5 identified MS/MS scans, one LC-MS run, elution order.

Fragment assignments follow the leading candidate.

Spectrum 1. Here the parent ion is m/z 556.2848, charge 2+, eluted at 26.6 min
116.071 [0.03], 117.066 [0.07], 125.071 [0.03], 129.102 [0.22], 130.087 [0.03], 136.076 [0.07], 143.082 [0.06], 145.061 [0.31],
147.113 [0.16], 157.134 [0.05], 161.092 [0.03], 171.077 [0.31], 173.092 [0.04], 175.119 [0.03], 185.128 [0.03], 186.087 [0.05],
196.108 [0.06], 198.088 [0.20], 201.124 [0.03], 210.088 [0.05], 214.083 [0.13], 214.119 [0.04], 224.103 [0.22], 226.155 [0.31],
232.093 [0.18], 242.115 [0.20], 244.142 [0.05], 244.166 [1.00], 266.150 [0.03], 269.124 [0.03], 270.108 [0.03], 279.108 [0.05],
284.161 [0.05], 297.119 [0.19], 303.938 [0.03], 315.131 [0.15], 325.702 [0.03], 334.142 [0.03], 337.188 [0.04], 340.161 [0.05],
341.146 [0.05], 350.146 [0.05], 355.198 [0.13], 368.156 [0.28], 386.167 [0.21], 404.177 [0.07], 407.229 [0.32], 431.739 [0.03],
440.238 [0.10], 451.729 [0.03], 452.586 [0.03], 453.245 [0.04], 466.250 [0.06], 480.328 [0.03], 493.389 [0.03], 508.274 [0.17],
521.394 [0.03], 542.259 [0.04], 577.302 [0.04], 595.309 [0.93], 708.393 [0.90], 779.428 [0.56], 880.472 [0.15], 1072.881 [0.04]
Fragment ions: 147.113 is y1 +K | 244.166 is y2 +P | 407.229 is y3 +Y | 508.274 is y4 +T | 595.309 is y5 +S | 708.393 is y6 +I | 779.428 is y7 +A | 880.472 is y8 +T | 145.061 is b2 +SG | 232.093 is b3 +S | 404.177 is b5 +TA | 129.102 is y1-H2O | 130.087 is y1-NH3 | 226.155 is y2-H2O | 577.302 is y5-H2O | 431.739 is y8-H2O(2+) | 214.083 is b3-H2O | 315.131 is b4-H2O | 386.167 is b5-H2O | 117.066 is a2 | 157.134 is AI-CO internal | 173.092 is TA internal | 185.128 is AI internal | 201.124 is IS internal | 136.076 is imm. Y
Ranking:
  SGSTAISTYPK (confidence 0.99)
Formula: C48H78N12O18 | Protein match: Serine/threonine-protein kinase Nek11 (NEK11, Q8NG66) | Protein's organism: Homo sapiens | Neutral mass: 1110.555 Da

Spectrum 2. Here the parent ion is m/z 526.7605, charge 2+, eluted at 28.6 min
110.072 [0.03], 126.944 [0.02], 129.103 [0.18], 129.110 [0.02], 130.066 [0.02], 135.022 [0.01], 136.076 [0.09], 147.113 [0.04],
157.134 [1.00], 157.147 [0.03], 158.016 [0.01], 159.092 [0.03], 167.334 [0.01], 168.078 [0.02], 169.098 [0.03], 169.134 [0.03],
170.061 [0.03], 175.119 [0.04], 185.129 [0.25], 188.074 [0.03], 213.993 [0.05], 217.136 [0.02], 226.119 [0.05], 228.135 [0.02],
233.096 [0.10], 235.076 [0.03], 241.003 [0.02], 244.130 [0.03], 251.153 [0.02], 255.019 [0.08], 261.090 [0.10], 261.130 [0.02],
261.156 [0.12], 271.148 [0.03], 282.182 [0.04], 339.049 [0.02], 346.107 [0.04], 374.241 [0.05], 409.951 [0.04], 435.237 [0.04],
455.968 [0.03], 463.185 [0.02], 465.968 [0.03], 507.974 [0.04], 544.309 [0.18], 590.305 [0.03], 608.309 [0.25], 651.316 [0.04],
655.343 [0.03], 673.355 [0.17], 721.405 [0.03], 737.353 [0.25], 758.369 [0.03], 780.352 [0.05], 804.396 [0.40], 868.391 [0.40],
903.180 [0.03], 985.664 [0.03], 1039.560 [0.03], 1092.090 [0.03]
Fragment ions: 147.113 is y1 +K | 261.156 is y2 +N | 374.241 is y3 +L | 608.309 is y5 +SM(+15.99) | 737.353 is y6 +E | 868.391 is y7 +M | 185.129 is b2 +AI | 129.103 is y1-H2O | 244.130 is y2-NH3 | 544.309 is y5-CH4SO | 673.355 is y6-CH4SO | 804.396 is y7-CH4SO | 157.134 is a2 | 228.135 is LN internal | 233.096 is ME-CO internal | 235.076 is SM(+15.99) internal | 261.090 is ME internal
Ranking:
  AIMESM(+15.99)LNK (confidence 0.99)
Formula: C43H77N11O15S2 | Protein match: Serine/threonine-protein kinase Nek11 (NEK11, Q8NG66) | Protein's organism: Homo sapiens | Neutral mass: 1051.506 Da

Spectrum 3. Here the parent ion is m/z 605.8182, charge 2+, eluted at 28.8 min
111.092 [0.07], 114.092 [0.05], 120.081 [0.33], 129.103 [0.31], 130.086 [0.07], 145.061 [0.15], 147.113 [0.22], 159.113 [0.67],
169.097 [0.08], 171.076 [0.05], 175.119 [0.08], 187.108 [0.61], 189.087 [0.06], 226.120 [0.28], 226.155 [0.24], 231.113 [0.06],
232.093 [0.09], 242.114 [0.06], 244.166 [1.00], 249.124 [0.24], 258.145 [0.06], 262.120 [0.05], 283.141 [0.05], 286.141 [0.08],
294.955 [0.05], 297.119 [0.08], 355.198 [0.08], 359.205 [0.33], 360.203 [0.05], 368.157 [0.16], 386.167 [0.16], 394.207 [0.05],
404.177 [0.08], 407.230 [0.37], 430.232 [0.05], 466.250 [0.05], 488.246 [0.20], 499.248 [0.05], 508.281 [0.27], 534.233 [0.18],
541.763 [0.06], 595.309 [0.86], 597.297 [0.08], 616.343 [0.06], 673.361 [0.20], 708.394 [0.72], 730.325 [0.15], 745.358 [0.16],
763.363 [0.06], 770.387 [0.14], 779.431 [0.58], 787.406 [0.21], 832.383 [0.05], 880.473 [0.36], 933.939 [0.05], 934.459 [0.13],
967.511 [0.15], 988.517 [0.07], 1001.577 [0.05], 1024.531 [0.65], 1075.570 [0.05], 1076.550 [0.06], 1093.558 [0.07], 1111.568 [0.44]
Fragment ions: 147.113 is y1 +K | 244.166 is y2 +P | 407.230 is y3 +Y | 508.281 is y4 +T | 595.309 is y5 +S | 708.394 is y6 +I | 779.431 is y7 +A | 880.473 is y8 +T | 967.511 is y9 +S | 1024.531 is y10 +G | 1111.568 is y11 +S | 187.108 is b2 +VS | 129.103 is y1-H2O | 130.086 is y1-NH3 | 226.155 is y2-H2O | 1093.558 is y11-H2O | 169.097 is b2-H2O | 226.120 is b3-H2O | 159.113 is a2 | 145.061 is SG internal | 171.076 is ST-H2O internal | 189.087 is ST internal | 232.093 is SGS internal
Ranking:
  VSGSTAISTYPK (confidence 0.99)
Formula: C53H87N13O19 | Protein match: Serine/threonine-protein kinase Nek11 (NEK11, Q8NG66) | Protein's organism: Homo sapiens | Neutral mass: 1209.622 Da

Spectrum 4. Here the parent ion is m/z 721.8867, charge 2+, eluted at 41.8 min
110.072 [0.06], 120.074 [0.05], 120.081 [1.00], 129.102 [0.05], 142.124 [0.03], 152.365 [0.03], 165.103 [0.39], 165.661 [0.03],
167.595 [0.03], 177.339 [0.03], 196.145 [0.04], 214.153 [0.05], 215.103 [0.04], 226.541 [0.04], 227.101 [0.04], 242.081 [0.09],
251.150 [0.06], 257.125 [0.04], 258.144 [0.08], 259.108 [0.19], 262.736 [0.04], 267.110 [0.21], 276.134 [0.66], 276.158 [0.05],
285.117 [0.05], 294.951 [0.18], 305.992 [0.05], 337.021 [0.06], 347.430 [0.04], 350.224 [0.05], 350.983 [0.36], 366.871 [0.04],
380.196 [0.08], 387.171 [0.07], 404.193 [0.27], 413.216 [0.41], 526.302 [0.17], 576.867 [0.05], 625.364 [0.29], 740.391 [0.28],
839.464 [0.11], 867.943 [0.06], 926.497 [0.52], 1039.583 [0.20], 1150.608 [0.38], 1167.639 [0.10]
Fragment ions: 276.158 is y2 +EK | 413.216 is y3 +H | 526.302 is y4 +L | 625.364 is y5 +V | 740.391 is y6 +D | 839.464 is y7 +V | 926.497 is y8 +S | 1039.583 is y9 +L | 276.134 is b2 +FQ | 404.193 is b3 +Q | 1167.639 is b10 | 129.102 is y1-H2O | 258.144 is y2-H2O | 259.108 is b2-NH3 | 387.171 is b3-NH3 | 1150.608 is b10-NH3 | 215.103 is VD internal | 251.150 is LH internal | 257.125 is QQ internal | 267.110 is HE internal | 380.196 is LHE internal | 110.072 is imm. H | 120.081 is imm. F
Ranking:
  FQQLSVDVLHEK (confidence 0.99)
Formula: C65H103N17O20 | Protein match: Serine/threonine-protein kinase Nek11 (NEK11, Q8NG66) | Protein's organism: Homo sapiens | Neutral mass: 1441.759 Da

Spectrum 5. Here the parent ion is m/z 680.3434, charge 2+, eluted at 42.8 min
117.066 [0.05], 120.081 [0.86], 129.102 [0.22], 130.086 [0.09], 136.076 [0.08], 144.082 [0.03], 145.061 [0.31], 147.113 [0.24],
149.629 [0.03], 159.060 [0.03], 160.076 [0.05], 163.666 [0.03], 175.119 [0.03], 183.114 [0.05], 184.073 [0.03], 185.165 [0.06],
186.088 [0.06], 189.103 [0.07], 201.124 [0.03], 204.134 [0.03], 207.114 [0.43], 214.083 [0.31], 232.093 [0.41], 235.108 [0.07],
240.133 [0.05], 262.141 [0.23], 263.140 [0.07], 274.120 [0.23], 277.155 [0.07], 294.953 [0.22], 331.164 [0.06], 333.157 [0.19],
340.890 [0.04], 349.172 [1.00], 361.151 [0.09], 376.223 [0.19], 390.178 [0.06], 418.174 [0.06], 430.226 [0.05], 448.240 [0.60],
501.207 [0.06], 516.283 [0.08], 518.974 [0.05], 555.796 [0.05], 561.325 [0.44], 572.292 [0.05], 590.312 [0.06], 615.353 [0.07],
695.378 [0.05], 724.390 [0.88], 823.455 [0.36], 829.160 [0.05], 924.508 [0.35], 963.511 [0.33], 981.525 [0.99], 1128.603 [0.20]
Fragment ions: 147.113 is y1 +K | 262.141 is y2 +D | 349.172 is y3 +S | 448.240 is y4 +V | 561.325 is y5 +L | 724.390 is y6 +Y | 823.455 is y7 +V | 924.508 is y8 +T | 981.525 is y9 +G | 1128.603 is y10 +F | 145.061 is b2 +SG | 232.093 is b3 +S | 129.102 is y1-H2O | 130.086 is y1-NH3 | 331.164 is y3-H2O | 430.226 is y4-H2O | 963.511 is y9-H2O | 555.796 is y10-H2O(2+) | 214.083 is b3-H2O | 361.151 is b4-H2O | 418.174 is b5-H2O | 117.066 is a2 | 183.114 is TV-H2O internal | 201.124 is TV internal | 207.114 is SF-CO internal | 235.108 is SF internal | 263.140 is VY internal | 277.155 is YL internal | 376.223 is VYL internal | 120.081 is imm. F | 136.076 is imm. Y
Ranking:
  SGSFGTVYLVSDK (confidence 0.99)
Formula: C61H94N14O21 | Protein match: Serine/threonine-protein kinase Nek11 (NEK11, Q8NG66) | Protein's organism: Homo sapiens | Neutral mass: 1358.672 Da

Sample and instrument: Sample source (organism): Homo sapiens. Fragmentation was done with HCD.